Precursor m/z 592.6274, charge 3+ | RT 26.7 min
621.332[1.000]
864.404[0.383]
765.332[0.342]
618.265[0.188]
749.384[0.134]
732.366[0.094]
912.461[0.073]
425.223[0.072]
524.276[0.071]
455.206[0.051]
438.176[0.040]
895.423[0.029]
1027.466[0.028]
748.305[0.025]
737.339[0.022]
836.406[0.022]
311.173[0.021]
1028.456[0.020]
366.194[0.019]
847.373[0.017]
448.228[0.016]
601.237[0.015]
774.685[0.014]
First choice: [+57.0215]-NPWYFVYQPVSYR
ID confidence: 60%
Next best: another sequence or form (40%)
Labelled peaks:
- 621.33: y5
- 864.40: b6
- 765.33: b5
- 618.27: b4
- 749.38: y6
- 732.37: y6-NH3
- 912.46: y7
- 524.28: y4
- 455.21: b3
- 438.18: b3-NH3
- 895.42: y7-NH3
- 1027.47: b7
- 748.31: b5-NH3
- 737.34: a5
- 836.41: a6
- 311.17: y5++
- 366.19: y6-H2O++
- 847.37: b6-NH3
- 601.24: b4-NH3

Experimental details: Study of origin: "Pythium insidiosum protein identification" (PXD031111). The analysed material came from Pythium sp. PV So7. Recorded for this sample: strain: Pi-S; material: cell-free culture filtrate; medium: Sabouraud dextrose broth; time: 7 days; treatment: 25 °C (ambient temperature). enzyme=trypsin. Measurements were performed with Bruker Daltonics micrOTOF series as the instrument.